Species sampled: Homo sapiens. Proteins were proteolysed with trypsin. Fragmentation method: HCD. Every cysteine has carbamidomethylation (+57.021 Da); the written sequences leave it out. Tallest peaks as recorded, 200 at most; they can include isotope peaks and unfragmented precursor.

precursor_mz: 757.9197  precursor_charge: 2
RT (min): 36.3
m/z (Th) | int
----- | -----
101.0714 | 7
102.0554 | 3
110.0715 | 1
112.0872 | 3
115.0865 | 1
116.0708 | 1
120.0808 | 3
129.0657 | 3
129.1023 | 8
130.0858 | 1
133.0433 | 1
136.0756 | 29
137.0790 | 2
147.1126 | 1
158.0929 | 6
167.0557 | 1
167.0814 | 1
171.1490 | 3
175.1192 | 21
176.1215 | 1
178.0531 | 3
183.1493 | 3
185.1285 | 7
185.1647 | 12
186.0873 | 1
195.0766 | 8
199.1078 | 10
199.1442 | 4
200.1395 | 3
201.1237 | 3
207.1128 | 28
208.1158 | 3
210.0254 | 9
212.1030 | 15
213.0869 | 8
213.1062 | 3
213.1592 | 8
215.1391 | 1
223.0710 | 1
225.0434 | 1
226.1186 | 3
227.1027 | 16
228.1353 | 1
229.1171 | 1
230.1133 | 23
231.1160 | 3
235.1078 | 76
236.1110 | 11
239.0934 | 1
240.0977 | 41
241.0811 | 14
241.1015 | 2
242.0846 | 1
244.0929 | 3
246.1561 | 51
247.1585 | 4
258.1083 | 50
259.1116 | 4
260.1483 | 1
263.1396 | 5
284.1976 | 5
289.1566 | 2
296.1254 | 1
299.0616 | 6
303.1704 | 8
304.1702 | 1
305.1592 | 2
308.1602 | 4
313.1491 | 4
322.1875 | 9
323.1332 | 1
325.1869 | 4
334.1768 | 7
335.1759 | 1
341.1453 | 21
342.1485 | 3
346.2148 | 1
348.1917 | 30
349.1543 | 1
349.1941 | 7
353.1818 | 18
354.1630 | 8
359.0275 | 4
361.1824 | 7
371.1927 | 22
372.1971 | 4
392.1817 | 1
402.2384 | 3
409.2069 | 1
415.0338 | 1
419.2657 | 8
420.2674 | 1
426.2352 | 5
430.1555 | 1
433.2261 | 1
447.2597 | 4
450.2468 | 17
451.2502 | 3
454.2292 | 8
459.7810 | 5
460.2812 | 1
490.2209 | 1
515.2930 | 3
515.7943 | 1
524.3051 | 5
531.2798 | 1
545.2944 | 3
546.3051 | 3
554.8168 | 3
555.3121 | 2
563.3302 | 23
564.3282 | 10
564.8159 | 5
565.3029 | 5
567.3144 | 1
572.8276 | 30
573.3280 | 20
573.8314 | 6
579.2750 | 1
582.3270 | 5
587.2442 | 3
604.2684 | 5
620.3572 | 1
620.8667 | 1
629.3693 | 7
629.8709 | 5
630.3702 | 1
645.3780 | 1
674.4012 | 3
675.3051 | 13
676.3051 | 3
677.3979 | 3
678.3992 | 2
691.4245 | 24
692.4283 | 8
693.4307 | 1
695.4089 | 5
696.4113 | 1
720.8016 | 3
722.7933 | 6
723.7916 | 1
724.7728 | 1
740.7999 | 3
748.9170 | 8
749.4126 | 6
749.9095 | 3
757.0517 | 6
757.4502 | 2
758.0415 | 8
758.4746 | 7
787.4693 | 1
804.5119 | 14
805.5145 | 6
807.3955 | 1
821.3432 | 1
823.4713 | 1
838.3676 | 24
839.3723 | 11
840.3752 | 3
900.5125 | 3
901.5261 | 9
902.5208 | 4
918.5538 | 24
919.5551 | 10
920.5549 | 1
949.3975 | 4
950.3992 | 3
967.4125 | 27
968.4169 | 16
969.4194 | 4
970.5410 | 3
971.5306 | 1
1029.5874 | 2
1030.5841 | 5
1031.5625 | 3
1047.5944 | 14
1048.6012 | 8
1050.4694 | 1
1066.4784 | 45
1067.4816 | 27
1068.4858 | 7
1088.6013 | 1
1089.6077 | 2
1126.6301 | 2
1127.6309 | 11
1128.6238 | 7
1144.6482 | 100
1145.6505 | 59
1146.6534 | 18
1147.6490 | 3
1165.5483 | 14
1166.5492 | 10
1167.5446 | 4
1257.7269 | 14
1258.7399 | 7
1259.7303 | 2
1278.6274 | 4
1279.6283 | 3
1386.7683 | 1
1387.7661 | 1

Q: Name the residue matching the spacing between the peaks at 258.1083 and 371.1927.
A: The distance between the peaks is 113.0844, which fits the residue mass of leucine or isoleucine (L/I), 113.0841.

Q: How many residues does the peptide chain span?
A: Residues: 12.

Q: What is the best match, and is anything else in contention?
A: QELPENLKIQFR (99%)

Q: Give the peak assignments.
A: 101.0714 (a1), 102.0554 (E immonium), 112.0872 (R-NH3 immonium), 120.0808 (F immonium), 158.0929 (y1-NH3), 175.1192 (y1), 176.1215 (y1 M+1), 199.1078 (internal PE-CO), 200.1395 (internal NL-CO), 227.1027 (internal PE), 228.1353 (internal NL), 230.1133 (a2), 231.1160 (a2 M+1), 240.0977 (b2-H2O), 241.0811 (b2-NH3), 241.1015 (b2-H2O M+1), 242.0846 (b2-NH3 M+1), 244.0929 (internal EN), 258.1083 (b2), 259.1116 (b2 M+1), 305.1592 (y2-NH3), 322.1875 (y2), 323.1332 (internal PEN-H2O), 341.1453 (internal PEN), 342.1485 (internal PEN M+1), 353.1818 (b3-H2O), 354.1630 (b3-NH3), 371.1927 (b3), 372.1971 (b3 M+1), 450.2468 (y3), 451.2502 (y3 M+1), 454.2292 (internal LPEN), 459.7810 (y7++), 460.2812 (y7++ M+1), 515.2930 (y8-H2O++), 515.7943 (y8-H2O++ M+1), 524.3051 (y8++), 546.3051 (y4-NH3), 563.3302 (y4), 564.3282 (y4 M+1), 572.8276 (y9++), 573.3280 (y9++ M+1), 573.8314 (y9++ M+2), 579.2750 (b5-H2O), 582.3270 (internal PENLK), 629.3693 (y10++), 629.8709 (y10++ M+1), 630.3702 (y10++ M+2), 674.4012 (y5-NH3), 691.4245 (y5), 692.4283 (y5 M+1), 693.4307 (y5 M+2), 695.4089 (internal PENLKI), 696.4113 (internal PENLKI M+1), 748.9170 (precursor-H2O++), 749.4126 (precursor-H2O++ M+1), 749.9095 (precursor-H2O++ M+2), 804.5119 (y6), 805.5145 (y6 M+1), 807.3955 (b7-NH3), 901.5261 (y7-NH3), 918.5538 (y7), 919.5551 (y7 M+1), 920.5549 (y7 M+2), 1029.5874 (y8-H2O), 1047.5944 (y8), 1048.6012 (y8 M+1), 1126.6301 (y9-H2O), 1127.6309 (y9-NH3), 1144.6482 (y9), 1145.6505 (y9 M+1), 1146.6534 (y9 M+2), 1147.6490 (y9 M+3), 1257.7269 (y10), 1258.7399 (y10 M+1), 1386.7683 (y11), 1387.7661 (y11 M+1)

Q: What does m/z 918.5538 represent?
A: The peak at m/z 918.5538 belongs to y7, i.e. the last 7 residues (NLKIQFR), charge 1+.

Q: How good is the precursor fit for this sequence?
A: m/z calculated: 757.9199. Resulting error: -0.3 ppm.

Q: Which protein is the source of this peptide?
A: Dynein axonemal heavy chain 8 (DNAH8, Q96JB1), residues 1957 to 1968.

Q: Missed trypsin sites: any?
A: Cleavage was missed after K8, for a total of 1.